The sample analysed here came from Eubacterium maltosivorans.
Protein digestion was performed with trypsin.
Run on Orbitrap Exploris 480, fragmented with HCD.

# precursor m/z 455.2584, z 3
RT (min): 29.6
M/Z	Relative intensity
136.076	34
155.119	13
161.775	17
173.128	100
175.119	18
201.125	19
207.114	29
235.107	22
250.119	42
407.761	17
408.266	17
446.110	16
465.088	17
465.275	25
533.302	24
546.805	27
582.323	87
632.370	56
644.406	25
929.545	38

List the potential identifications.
{"TVAYDGIKDLLR": 0.99}

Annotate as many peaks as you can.
  136.076 imm(Y)
  173.128 a2
  175.119 y1
  201.125 b2
  207.114 int AY-CO
  235.107 int AY
  407.761 y7 2+
  408.266 y7 2+ isotope
  465.275 y8 2+
  546.805 y9 2+
  582.323 y10 2+
  644.406 y5
  929.545 y8

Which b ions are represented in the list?
b2.